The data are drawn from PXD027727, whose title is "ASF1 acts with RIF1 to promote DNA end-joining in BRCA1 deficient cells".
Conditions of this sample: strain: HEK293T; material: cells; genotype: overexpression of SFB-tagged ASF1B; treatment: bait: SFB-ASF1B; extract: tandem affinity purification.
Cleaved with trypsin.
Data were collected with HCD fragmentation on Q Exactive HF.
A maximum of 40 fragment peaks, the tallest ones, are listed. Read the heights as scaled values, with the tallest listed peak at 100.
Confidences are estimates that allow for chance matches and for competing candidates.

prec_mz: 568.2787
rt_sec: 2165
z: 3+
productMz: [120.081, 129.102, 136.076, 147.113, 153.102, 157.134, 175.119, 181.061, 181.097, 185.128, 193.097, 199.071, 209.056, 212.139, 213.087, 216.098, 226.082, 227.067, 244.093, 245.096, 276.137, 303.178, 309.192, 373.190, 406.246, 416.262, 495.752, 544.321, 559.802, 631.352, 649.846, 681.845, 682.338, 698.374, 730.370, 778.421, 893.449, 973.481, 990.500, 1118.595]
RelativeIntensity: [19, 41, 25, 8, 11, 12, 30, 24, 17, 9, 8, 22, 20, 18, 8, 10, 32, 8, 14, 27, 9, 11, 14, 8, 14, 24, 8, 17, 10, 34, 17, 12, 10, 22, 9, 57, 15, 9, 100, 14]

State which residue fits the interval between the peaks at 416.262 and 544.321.
The spacing comes out at 128.059. That corresponds to glutamine (Q), residue mass 128.059.

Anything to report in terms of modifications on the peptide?
Yes, the peptide has oxidation on M5.

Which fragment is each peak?
immonium F at 120.08 | y1 at 175.12 | internal PD at 213.09 | a2 at 216.10 | b2-H2O at 226.08 | b2-NH3 at 227.07 | b2 at 244.09 | internal PM(+15.99) at 245.10 | internal M(+15.99)K at 276.14 | y2 at 303.18 | internal PM(+15.99)K at 373.19 | y3 at 416.26 | y8 2+ at 495.75 | y4 at 544.32 | y9 2+ at 559.80 | y5 at 631.35 | y11-CH4SO 2+ at 649.85 | y11 2+ at 681.85 | y12-CH4SO 2+ at 698.37 | y12 2+ at 730.37 | y6 at 778.42 | y7 at 893.45 | y8-NH3 at 973.48 | y8 at 990.50 | y9 at 1118.60

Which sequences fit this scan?
ENPPM(+15.99)KPDFSQLQR
Assignment confidence: 0.99

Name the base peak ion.
The ion observed at m/z 990.500 is y8. It represents the last 8 residues (PDFSQLQR), charge 1+.